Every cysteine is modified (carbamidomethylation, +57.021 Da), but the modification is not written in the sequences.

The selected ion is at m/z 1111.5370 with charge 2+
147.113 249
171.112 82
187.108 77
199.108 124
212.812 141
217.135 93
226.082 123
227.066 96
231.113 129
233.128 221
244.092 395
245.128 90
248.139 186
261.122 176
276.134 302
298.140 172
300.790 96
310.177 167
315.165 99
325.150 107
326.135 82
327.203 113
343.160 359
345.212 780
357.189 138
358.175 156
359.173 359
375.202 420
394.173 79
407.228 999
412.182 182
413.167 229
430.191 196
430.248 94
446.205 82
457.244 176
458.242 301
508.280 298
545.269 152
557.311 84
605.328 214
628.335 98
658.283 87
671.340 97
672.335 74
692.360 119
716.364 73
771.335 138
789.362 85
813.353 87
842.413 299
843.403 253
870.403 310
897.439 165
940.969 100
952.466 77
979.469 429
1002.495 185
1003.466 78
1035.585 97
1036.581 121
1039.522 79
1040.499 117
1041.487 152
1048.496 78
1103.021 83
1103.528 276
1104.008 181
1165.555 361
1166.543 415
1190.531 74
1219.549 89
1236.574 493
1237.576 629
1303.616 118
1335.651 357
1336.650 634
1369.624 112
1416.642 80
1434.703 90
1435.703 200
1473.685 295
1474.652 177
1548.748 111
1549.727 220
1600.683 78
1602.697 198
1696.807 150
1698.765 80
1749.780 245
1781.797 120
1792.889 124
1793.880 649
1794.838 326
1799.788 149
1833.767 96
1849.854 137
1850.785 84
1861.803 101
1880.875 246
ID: QDVSPFNVVAWHGNYTPYK - 99%
Modified residues: none; Chemical formula: C104H144N26O29; Theoretical neutral mass: 2221.0593 Da; Precursor error: +0.1 ppm; Share of listed intensity explained: 43%; Cleavages seen: 15 of 18; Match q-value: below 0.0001; Organism: Rattus norvegicus; Precursor neutral mass: 2221.059 Da
Fragment assignments: y3 407.228, y10 M+1 1237.576, y10 1236.574, y8 979.469, b2 244.092, y9 1165.555, PFN internal 359.173, b3 343.160, y11 1335.651, b8-NH3 870.403, PFNV internal 458.242, y7 842.413, y4 508.280, y1 147.113, b4-NH3 413.167, b4 430.191, b4-H2O 412.182, y2 310.177, b15-H2O 1696.807, VAW internal 357.189, b7-NH3 771.335, y15 1792.889, b2-H2O 226.082, b10-NH3 1040.499, y13 1548.748, b3-H2O 325.150, a3 315.165, y5 671.340, b2-NH3 227.066, y12 1434.703, y10-NH3 1219.549, PFNVV internal 557.311, p-NH3++ 1103.021, b3-NH3 326.135, SPFN internal 446.205, b10-H2O 1039.522

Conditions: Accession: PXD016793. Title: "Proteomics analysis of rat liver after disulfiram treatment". The sample under study is from Rattus norvegicus. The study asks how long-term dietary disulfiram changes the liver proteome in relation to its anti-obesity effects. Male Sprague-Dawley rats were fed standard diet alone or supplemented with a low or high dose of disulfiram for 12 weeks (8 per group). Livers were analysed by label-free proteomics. Cleaved with trypsin. For these measurements the instrument was Q Exactive and fragmentation was done by HCD.